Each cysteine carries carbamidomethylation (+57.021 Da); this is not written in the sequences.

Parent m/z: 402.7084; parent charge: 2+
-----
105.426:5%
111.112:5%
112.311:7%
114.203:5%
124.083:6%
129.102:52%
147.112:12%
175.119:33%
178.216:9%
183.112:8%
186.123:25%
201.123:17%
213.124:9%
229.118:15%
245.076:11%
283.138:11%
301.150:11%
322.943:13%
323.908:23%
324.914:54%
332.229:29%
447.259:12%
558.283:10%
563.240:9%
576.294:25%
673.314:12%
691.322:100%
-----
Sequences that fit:
  IDEDGKK (85%)
  LDEDGKK (10%)
These differ only by I and L, which have the same mass.
Mods: none; Theoretical neutral mass: 803.4025 Da; Explained intensity: 63%; Bonds covered: 5 of 6; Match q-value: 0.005; Order not fixed by the main ion series: G5-K6
Ion assignments for the first candidate:
147.11 → y1
332.23 → y3
447.26 → y4
576.29 → y5
691.32 → y6
229.12 → b2
129.10 → y1-H2O
558.28 → y5-H2O
673.31 → y6-H2O
201.12 → a2
186.12 → internal GK
245.08 → internal DE
301.15 → internal DGK

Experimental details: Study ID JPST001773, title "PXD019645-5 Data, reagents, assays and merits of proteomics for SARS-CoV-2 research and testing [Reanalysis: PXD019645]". Digestion enzyme: trypsin. Analysis was carried out on Orbitrap Fusion Lumos.